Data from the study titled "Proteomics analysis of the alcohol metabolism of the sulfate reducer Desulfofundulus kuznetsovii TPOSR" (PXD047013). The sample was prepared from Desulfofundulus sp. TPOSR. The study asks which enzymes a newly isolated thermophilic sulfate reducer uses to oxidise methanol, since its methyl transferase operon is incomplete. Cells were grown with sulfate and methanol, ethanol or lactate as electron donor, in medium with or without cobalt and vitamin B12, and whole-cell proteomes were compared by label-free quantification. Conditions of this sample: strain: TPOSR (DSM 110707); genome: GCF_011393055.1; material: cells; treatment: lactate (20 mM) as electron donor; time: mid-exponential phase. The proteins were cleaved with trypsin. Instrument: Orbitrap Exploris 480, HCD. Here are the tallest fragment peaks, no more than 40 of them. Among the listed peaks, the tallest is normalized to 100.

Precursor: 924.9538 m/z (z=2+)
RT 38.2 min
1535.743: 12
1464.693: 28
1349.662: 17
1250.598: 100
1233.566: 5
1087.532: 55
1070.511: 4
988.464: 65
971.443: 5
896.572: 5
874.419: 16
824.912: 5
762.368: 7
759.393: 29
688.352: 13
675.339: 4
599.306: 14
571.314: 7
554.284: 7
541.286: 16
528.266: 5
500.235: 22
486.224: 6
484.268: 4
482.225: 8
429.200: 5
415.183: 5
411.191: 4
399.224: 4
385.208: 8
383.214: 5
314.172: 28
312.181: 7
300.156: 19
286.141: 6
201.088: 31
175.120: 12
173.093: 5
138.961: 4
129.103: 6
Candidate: AELADVYVNDAFGTAHR
Estimated confidence: 0.99
Close rivals: none close
Modified residues: none
Theoretical neutral mass: 1847.8802 Da
Precursor mass error: +6.9 ppm
Share of listed intensity explained: 94%
Bonds covered: 15 of 16
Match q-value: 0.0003
Observed mass: 1847.893 Da
Peak identities:
173.093	a2
175.120	y1
201.088	b2
286.141	ADV internal
300.156	LAD internal
312.181	y2
314.172	b3
383.214	y3
385.208	b4
399.224	LADV internal
429.200	y8-NH3++
482.225	b5-H2O
484.268	y4
486.224	y9-NH3++
500.235	b5
541.286	y5
571.314	a6
599.306	b6
675.339	y12++
688.352	y6
759.393	y7
762.368	b7
824.912	y15++
874.419	y8
971.443	y9-NH3
988.464	y9
1070.511	y10-NH3
1087.532	y10
1233.566	y11-NH3
1250.598	y11
1349.662	y12
1464.693	y13
1535.743	y14